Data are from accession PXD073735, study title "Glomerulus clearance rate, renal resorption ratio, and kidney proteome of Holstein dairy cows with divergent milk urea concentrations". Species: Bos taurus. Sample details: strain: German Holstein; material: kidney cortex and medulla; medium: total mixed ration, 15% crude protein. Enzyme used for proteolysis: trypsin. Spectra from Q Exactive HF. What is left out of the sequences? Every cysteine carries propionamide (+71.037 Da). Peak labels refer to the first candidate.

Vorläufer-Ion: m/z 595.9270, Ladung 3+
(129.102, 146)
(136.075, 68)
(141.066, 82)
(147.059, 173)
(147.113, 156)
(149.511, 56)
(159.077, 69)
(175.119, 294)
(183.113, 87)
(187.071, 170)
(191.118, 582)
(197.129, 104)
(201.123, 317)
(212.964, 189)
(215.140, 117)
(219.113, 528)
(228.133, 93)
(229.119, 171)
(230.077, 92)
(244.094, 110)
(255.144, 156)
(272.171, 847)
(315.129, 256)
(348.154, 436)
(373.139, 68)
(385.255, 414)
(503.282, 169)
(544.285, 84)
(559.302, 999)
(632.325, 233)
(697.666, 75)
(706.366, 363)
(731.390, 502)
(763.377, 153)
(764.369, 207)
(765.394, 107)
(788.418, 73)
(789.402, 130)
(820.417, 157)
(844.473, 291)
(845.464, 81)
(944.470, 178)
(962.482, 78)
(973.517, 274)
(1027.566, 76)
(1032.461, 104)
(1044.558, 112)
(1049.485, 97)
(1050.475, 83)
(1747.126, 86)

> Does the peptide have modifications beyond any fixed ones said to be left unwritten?
No.

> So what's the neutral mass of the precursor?
A neutral mass of 1784.759 Da follows from (m/z − 1.00728) × 3.

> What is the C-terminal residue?
R, that is, arginine.

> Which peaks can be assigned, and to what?
175.12 y1, 272.17 y2, 385.26 y3, 559.30 y4, 706.37 y5, 820.42 y6, 1049.49 y8, 187.07 b2, 315.13 b3, 255.14 y2-NH3, 1032.46 y8-NH3, 159.08 a2

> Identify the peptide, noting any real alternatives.
ADQFTCDNNFCIPR - secure, 99%
Likely also present: FAEIVEENLK (2+), giving 147.11 y1, 219.11 b2, 348.15 b3, 503.28 y4, 632.33 y5, 731.39 y6, 844.47 y7, 973.52 y8, 1044.56 y9